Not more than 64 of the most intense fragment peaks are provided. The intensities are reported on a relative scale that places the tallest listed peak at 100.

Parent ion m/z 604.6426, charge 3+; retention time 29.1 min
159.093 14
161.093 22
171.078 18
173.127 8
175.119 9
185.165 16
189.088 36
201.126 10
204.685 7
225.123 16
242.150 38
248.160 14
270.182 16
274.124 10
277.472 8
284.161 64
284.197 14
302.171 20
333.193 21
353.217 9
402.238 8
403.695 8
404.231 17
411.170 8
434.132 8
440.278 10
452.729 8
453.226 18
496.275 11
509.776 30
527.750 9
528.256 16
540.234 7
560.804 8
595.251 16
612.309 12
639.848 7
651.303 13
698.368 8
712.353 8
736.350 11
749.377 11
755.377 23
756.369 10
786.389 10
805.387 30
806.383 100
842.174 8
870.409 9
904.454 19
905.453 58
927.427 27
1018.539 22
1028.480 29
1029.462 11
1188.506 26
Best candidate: IQVGLLC[Carbamidomethyl]TGDGGLSHER, probability 99%
Theoretical neutral mass: 1810.8996 Da | Error: +3.5 ppm | Explained intensity: 26% | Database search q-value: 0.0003 | Observed mass: 1810.906 Da | Order not fixed by the main ion series: I1-Q2, G4-L5, G12-L13, S14-E16
Peak assignments: 175.119 [y1]; 528.256 [y4]; 698.368 [y6]; 755.377 [y7]; 870.409 [y8]; 927.427 [y9]; 1028.480 [y10]; 1188.506 [y11]; 651.303 [y12^2]; 736.350 [y14^2]; 242.150 [b2]; 225.123 [b2-NH3]; 270.182 [internal-VGL]; 284.197 [internal-GLL]; 434.132 [internal-C[Carbamidomethyl]TGD]
Apparently also in the isolation window: STLVGHDTFTK [z=2] - 189.088 [b2]; 248.160 [y2]; 302.171 [b3]; 496.275 [y4]; 805.387 [y7]; 904.454 [y8]

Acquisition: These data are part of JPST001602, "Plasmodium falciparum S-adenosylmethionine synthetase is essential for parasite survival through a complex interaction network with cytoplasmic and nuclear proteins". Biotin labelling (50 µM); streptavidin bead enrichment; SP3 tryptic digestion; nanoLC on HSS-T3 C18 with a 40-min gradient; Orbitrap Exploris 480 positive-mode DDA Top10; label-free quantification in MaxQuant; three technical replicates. Sample conditions: organism: Plasmodium falciparum; strain: NF54; extract: streptavidin pull-down of biotinylated proteins; method: nanoLC-MS/MS Orbitrap Exploris 480 DDA positive mode. The proteins were cleaved with trypsin. Fragmentation technique: HCD.